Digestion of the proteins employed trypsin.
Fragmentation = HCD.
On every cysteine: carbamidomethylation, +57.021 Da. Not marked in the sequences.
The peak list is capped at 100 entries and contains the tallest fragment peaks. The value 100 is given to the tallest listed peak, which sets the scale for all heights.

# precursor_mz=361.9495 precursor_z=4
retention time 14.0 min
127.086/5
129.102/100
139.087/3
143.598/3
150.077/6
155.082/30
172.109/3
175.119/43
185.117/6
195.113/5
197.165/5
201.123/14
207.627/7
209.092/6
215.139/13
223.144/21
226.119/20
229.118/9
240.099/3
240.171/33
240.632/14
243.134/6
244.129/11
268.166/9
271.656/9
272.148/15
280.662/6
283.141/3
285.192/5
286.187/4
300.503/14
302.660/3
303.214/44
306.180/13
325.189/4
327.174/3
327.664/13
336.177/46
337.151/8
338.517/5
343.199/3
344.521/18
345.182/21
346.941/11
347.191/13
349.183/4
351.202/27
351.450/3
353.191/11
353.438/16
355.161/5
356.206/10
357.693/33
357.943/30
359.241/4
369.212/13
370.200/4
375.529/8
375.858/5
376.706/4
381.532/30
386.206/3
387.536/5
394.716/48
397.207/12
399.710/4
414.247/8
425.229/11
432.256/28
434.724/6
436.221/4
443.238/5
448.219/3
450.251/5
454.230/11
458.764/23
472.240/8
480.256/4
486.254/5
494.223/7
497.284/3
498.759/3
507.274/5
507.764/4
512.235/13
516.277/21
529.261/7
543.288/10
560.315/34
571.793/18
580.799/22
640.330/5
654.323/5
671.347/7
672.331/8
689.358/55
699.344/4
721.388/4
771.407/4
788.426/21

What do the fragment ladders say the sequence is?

The precursor's neutral mass is 1443.769 Da, given m/z 361.9495 and charge 4+.

y ladder, read from the C-terminal end, beginning with water plus a proton (19.018):
y1 175.119: +156.101 = R
y2 303.214: +128.095 = K
y3 432.256: +129.042 = E
y4 560.315: +128.059 = Q
y5 689.358: +129.043 = E
y6 788.426: +99.068 = V
How far from the last y ion to MH+? 656.35 = residues not identified by this step

Reading the b ions from the N-terminus, with a proton (1.007) as the start:
b1 172.109: +171.102 = K with the terminal +43.01
b2 285.192: +113.083 = L/I
b4 529.261: +244.069 = a gap (could be D + E, or M(+15.99) + P, in either order)

Across the two ladders, b 529.261 to the complement of y 788.426: 128.10 = K

Combined: (+43.01)-KL<244.069>KVEQEKR. These steps give only the mass of each gap. L stands for leucine or isoleucine, which have the same mass.

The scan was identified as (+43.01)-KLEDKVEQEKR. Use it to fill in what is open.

Gap 244.069 -> ED (244.070)
Peptide mass: 1443.768 Da (calculated).

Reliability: almost certain, 99%
Labelled peaks:
y2-NH3²⁺: 143.598
b1: 172.109
y1: 175.119
internal-VE-CO: 201.123
y3-H2O²⁺: 207.627
internal-LE-CO: 215.139
internal-VE: 229.118
internal-LE: 243.134
internal-DK: 244.129
b2-NH3: 268.166
y4-H2O²⁺: 271.656
y4-NH3²⁺: 272.148
y4²⁺: 280.662
b2: 285.192
y2-NH3: 286.187
y2: 303.214
y7³⁺: 306.180
y5-H2O²⁺: 336.177
b8³⁺: 338.517
internal-DKV: 343.199
y8³⁺: 344.521
y5²⁺: 345.182
p-NH3⁴⁺: 357.693
p-NH3⁴⁺ isotope: 357.943
b6-NH3²⁺: 370.200
b9³⁺: 381.532
y6-NH3²⁺: 386.206
y9³⁺: 387.536
y6²⁺: 394.716
b3-NH3: 397.207
y3-H2O: 414.247
y10³⁺: 425.229
y3: 432.256
b7-NH3²⁺: 434.724
b7²⁺: 443.238
y7-NH3²⁺: 450.251
y7²⁺: 458.764
internal-EDKV: 472.240
internal-LEDK: 486.254
y8-NH3²⁺: 507.764
b4-NH3: 512.235
y8²⁺: 516.277
b4: 529.261
y4-NH3: 543.288
y4: 560.315
b9²⁺: 571.793
y9²⁺: 580.799
b5-NH3: 640.330
y5-H2O: 671.347
y5-NH3: 672.331
y5: 689.358
y6-NH3: 771.407
y6: 788.426